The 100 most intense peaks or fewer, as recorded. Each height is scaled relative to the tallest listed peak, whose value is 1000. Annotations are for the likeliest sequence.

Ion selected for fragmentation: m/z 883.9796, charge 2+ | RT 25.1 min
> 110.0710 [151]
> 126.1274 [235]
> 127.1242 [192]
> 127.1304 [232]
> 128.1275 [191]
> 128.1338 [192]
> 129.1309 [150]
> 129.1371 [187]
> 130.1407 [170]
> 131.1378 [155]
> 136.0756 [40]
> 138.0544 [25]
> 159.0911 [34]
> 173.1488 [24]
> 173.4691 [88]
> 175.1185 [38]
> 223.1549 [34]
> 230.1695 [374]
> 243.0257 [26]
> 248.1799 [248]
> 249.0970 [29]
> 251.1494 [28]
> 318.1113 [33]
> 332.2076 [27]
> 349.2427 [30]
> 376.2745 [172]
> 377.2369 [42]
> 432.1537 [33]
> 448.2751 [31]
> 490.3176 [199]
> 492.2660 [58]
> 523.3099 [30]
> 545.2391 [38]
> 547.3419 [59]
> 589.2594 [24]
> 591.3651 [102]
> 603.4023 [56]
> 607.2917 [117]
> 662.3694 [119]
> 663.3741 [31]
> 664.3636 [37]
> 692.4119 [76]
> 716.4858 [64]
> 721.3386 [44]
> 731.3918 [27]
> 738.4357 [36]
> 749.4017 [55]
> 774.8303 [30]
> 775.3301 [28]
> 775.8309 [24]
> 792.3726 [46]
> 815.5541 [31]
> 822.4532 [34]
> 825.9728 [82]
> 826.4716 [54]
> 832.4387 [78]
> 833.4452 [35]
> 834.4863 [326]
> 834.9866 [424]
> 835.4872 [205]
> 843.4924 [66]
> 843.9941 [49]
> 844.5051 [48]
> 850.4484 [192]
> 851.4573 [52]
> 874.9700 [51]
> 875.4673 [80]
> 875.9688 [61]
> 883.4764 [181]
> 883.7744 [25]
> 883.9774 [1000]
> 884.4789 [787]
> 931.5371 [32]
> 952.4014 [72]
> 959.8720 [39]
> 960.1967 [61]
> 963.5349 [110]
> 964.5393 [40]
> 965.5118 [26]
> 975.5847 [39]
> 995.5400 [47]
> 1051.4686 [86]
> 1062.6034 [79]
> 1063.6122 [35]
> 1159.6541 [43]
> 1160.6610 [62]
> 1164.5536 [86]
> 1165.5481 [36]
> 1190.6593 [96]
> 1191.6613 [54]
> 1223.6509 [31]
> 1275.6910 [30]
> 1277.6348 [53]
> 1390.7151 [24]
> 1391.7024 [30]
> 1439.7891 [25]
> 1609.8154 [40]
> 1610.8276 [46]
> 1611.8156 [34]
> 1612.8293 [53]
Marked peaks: 126.13 tag reporter, 127.12 tag reporter, 127.13 tag reporter, 128.13 tag reporter, 128.13 tag reporter, 129.13 tag reporter, 129.14 tag reporter, 130.14 tag reporter, 131.14 tag reporter, 230.17 intact tag, 349.24 a1, 376.27 y1, 377.24 b1, 490.32 y2, 492.27 b2, 603.40 y3, 607.29 b3, 716.49 y4, 721.34 b4, 792.37 b5, 815.55 y5, 874.97 precursor-18^2, 875.47 precursor-17^2, 875.97 precursor-17^2 13C, 883.98 precursor^2, 884.48 precursor^2 13C, 952.40 b6, 975.58 y6, 1051.47 b7, 1160.66 y8, 1164.55 b8, 1165.55 b8 13C, 1275.69 y9, 1277.63 b9, 1390.72 y10
Assignment: [+229.1629]-FDDNAC[+57.0215]VLINK[+229.1629] 99%
Monoisotopic mass: 1765.9439 Da; Matched intensity: 55%; Bonds covered: 10 of 10; From protein: Large ribosomal subunit protein uL14m (CTHT_0021740, G0S3M0); Organism: Chaetomium thermophilum; Precursor neutral mass: 1765.945 Da; Order not shown by the fragments: none

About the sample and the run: The sample under study is from Thermochaetoides thermophila. For digestion, trypsin was used. For these measurements the instrument was Q Exactive Plus and fragmentation was done by HCD.